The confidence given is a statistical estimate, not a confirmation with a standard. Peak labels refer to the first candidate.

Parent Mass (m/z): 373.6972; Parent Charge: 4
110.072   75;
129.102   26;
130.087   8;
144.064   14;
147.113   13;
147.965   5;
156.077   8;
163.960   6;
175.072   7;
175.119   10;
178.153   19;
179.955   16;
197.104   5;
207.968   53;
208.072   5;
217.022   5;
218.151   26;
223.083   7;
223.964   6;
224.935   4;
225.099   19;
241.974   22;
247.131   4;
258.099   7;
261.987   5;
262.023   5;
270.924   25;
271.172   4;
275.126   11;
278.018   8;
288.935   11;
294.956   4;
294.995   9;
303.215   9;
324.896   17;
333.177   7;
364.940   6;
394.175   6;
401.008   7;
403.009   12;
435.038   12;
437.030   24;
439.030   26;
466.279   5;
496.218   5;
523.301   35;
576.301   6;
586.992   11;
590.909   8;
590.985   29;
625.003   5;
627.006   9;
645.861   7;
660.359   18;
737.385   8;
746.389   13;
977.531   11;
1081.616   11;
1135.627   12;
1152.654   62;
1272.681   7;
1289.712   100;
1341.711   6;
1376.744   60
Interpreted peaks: y1 +R = 175.119, y2 +K = 303.215, y3 +Y = 466.279, y4 +G = 523.301, y5 +H = 660.359, y8 +KRH = 1081.616, y9 +A = 1152.654, y10 +H = 1289.712, y11 +S = 1376.744, y9-NH3 = 1135.627, y10-NH3 = 1272.681, a2 = 175.072, parent^2 = 746.389, int. SH-CO = 197.104, int. SH = 225.099, int. HH-CO = 247.131, int. HH = 275.126, immonium H = 110.072
Top hit: DSHAKRHHGYKR [99%]
Theoretical neutral mass: 1490.7603 Da
Share of listed intensity explained: 46%
Backbone bonds with an ion: 9 of 11
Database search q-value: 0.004
From protein: Histatin-3 (HTN3, P15516)
Residues: 20-31
Taxon: Homo sapiens
Neutral mass: 1490.760 Da
Residues the ladder does not order: K5-H7

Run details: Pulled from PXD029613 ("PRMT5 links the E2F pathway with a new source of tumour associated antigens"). The sample was obtained from Homo sapiens. No protease was used to prepare these peptides. These spectra were measured on Orbitrap Fusion Lumos.